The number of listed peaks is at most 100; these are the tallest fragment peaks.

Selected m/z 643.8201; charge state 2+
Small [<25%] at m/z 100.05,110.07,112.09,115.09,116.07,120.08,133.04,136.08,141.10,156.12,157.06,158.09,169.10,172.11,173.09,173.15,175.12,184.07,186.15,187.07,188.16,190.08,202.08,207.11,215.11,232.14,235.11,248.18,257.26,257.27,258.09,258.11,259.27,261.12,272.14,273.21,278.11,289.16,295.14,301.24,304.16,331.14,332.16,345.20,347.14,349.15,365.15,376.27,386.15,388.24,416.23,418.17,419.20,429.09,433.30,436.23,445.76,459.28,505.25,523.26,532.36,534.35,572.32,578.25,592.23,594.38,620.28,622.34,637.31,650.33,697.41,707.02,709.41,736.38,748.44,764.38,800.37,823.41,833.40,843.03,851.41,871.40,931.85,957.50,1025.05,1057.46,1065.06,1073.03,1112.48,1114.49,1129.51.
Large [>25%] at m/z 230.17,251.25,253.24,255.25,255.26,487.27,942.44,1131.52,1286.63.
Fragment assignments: 175.12 [y1 +R] | 232.14 [y2 +G] | 289.16 [y3 +G] | 436.23 [y4 +F] | 523.26 [y5 +S] | 637.31 [y6 +N] | 800.37 [y7 +Y] | 871.40 [y8 +A] | 942.44 [y9 +A] | 345.20 [b1 +(tmt)-D] | 416.23 [b2 +A] | 487.27 [b3 +A] | 650.33 [b4 +Y] | 764.38 [b5 +N] | 851.41 [b6 +S] | 158.09 [y1-NH3] | 215.11 [y2-NH3] | 272.14 [y3-NH3] | 419.20 [y4-NH3] | 505.25 [y5-H2O] | 620.28 [y6-NH3] | 833.40 [b6-H2O] | 388.24 [a2] | 459.28 [a3] | 622.34 [a4] | 736.38 [a5] | 823.41 [a6] | 1286.63 [precursor] | 347.14 [int. YNS-H2O] | 349.15 [int. AYN] | 365.15 [int. YNS] | 112.09 [imm. R-NH3] | 120.08 [imm. F] | 136.08 [imm. Y] | 230.17 [tag ion]
Proposed peptides:
* (tmt)-DAAYNSFGGR (confident, 99%)
Mods: a TMT 6/10/11-plex tag on the N-terminus; Molecular formula: C53[13C]4H84N15[15N]O18; Explained intensity: 39%

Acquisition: The sample comes from Cyprinodon variegatus. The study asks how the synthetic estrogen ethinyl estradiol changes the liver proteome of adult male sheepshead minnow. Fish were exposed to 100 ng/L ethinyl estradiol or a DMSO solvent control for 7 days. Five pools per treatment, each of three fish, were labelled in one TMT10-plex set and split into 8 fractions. Conditions of this sample: run type: fraction series; material: liver; sex: male; TMT mix: 5 ethinyl estradiol 100 ng/L pools and 5 solvent control (DMSO) pools; time: 7 days exposure. The enzyme used for digestion was trypsin. Mass spectrometer used: LTQ Orbitrap Elite.